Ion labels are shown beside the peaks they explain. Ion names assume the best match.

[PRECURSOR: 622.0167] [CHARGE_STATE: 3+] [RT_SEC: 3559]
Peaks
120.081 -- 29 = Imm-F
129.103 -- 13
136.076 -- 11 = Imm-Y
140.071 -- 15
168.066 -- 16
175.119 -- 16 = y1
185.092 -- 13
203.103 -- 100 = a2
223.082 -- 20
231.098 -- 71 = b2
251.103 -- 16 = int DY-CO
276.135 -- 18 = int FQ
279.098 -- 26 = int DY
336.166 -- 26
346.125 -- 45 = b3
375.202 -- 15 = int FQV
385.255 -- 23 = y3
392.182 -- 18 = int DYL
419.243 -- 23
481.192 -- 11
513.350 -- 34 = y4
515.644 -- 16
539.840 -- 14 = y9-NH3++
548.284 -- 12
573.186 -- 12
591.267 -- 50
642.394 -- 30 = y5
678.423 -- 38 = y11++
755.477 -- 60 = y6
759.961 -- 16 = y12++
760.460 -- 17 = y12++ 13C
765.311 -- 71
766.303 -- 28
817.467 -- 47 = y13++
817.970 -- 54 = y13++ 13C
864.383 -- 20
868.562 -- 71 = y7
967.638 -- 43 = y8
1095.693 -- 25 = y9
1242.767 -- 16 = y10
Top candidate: TEDYLFQVILEKPIR (prob. 99%)
Mods: none
Formula: C87H138N20O25
Monoisotopic mass: 1863.0142 Da
Error: +7.5 ppm
Share of listed intensity explained: 71%
Taxon: Homo sapiens
Neutral mass: 1863.028 Da
Order not fixed by the main ion series: T1-E2, P13-I14

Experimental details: Biological source: Homo sapiens. Fragmentation was done with HCD.